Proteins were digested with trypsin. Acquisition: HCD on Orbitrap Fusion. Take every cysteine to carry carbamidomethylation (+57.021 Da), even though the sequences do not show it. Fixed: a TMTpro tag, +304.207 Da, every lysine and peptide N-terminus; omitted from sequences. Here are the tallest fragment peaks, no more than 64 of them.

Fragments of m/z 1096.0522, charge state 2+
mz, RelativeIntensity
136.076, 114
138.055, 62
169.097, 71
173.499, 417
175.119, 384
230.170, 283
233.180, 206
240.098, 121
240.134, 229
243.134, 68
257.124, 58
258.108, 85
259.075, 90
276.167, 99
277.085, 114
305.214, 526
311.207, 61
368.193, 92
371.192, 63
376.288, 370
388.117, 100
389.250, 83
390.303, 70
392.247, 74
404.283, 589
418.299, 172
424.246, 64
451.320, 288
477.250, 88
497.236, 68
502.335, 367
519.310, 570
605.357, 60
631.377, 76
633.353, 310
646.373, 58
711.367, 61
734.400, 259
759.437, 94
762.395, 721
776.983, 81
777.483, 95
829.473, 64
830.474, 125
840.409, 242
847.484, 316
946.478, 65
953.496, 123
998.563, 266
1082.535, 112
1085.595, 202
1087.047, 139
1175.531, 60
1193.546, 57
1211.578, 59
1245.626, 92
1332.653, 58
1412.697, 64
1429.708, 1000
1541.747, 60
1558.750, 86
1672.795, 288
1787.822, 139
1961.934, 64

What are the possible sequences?
* VDNEPSCSPAAQELLTR: confident, 99%

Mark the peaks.
175.119 is y1, 276.167 is y2, 389.250 is y3, 502.335 is y4, 631.377 is y5, 759.437 is y6, 830.474 is y7, 998.563 is y9, 1085.595 is y10, 1245.626 is y11, 1332.653 is y12, 1429.708 is y13, 1558.750 is y14, 1672.795 is y15, 1787.822 is y16, 404.283 is b1, 519.310 is b2, 633.353 is b3, 762.395 is b4, 946.478 is b6, 1193.546 is b8, 1175.531 is b8-H2O, 376.288 is a1, 605.357 is a3, 734.400 is a4, 1087.047 is p-H2O²⁺, 169.097 is internal PA, 240.098 is internal QE-H2O, 240.134 is internal PAA, 243.134 is internal EL, 258.108 is internal QE, 368.193 is internal PAAQ, 371.192 is internal QEL, 497.236 is internal PAAQE, 305.214 is cleaved tag

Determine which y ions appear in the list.
y1, y2, y3, y4, y5, y6, y7, y9, y10, y11, y12, y13, y14, y15 and y16.

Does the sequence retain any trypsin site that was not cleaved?
Zero.

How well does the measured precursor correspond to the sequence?
Expected m/z 1096.0528; deviation -0.6 ppm.